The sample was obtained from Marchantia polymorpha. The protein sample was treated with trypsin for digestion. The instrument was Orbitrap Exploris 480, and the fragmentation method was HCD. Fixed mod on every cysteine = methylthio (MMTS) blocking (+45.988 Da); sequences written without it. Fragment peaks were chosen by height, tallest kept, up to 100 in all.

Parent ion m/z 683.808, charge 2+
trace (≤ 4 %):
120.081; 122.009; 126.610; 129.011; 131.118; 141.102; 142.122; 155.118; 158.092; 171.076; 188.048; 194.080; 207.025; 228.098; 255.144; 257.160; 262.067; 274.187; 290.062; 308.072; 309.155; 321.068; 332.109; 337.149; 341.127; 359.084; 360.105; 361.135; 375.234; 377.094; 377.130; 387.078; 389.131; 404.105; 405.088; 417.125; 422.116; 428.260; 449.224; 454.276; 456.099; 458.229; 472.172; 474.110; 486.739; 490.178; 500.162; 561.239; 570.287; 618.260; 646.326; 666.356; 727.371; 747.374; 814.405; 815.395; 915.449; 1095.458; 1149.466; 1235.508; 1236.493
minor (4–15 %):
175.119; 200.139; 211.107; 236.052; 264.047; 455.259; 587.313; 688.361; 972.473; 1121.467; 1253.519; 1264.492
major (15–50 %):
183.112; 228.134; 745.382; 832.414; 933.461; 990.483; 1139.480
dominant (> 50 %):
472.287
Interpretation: LNCGTSGTDPTVR (confidence 0.99)
Molecular formula: C53H91N17O21S2
Explained intensity: 84%
Bonds covered: 12 of 12
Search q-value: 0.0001
Observed mass: 1365.601 Da
Fragment assignments: 158.092 -> y1-NH3 | 175.119 -> y1 | 200.139 -> a2 | 207.025 -> CG internal | 211.107 -> b2-NH3 | 228.134 -> b2 | 236.052 -> NC-CO internal | 257.160 -> y2-NH3 | 264.047 -> NC internal | 274.187 -> y2 | 290.062 -> CGT-H2O internal | 308.072 -> CGT internal | 321.068 -> NCG internal | 360.105 -> b3-NH3 | 361.135 -> SGTD internal | 375.234 -> y3 | 377.130 -> b3 | 417.125 -> b4-NH3 | 422.116 -> NCGT internal | 454.276 -> y4-H2O | 455.259 -> y4-NH3 | 458.229 -> y9-H2O^2 | 472.287 -> y4 | 486.739 -> y10-H2O^2 | 561.239 -> y11-H2O^2 | 570.287 -> y5-NH3 | 587.313 -> y5 | 618.260 -> y12-H2O^2 | 688.361 -> y6 | 727.371 -> y7-H2O | 745.382 -> y7 | 814.405 -> y8-H2O | 815.395 -> y8-NH3 | 832.414 -> y8 | 915.449 -> y9-H2O | 933.461 -> y9 | 972.473 -> y10-H2O | 990.483 -> y10 | 1121.467 -> y11-H2O | 1139.480 -> y11 | 1235.508 -> y12-H2O | 1236.493 -> y12-NH3 | 1253.519 -> y12